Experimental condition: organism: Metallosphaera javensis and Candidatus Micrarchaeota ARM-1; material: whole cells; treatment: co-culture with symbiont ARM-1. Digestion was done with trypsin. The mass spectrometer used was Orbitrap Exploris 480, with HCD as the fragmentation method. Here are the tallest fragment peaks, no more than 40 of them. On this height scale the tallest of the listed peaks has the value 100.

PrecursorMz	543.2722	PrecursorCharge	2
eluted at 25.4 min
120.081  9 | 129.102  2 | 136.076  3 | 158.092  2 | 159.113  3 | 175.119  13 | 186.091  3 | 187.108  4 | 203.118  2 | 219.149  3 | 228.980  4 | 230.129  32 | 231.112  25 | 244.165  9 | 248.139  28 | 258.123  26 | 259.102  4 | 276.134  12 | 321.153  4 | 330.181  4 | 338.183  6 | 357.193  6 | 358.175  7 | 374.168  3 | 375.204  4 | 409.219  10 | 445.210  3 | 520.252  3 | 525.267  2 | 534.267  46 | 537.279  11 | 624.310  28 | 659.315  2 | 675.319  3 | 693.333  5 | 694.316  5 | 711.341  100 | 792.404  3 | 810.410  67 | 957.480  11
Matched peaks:
175.119,y1
338.183,y2
409.219,y3
537.279,y4
624.310,y5
711.341,y6
810.410,y7
957.480,y8
276.134,b2
375.204,b3
158.092,y1-17
321.153,y2-17
520.252,y4-17
693.333,y6-18
694.316,y6-17
792.404,y7-18
258.123,b2-18
357.193,b3-18
358.175,b3-17
445.210,b4-17
659.315,b6-18
248.139,a2
534.267,p-18^2
159.113,VS-28 internal
187.108,VS internal
374.168,SSQA internal
120.081,F immonium
136.076,Y immonium
ID: QFVSSQAYR (confidence 99%)
Formula: C48H72N14O15 | Monoisotopic mass: 1084.5302 Da | Backbone bonds with an ion: 8 of 8 | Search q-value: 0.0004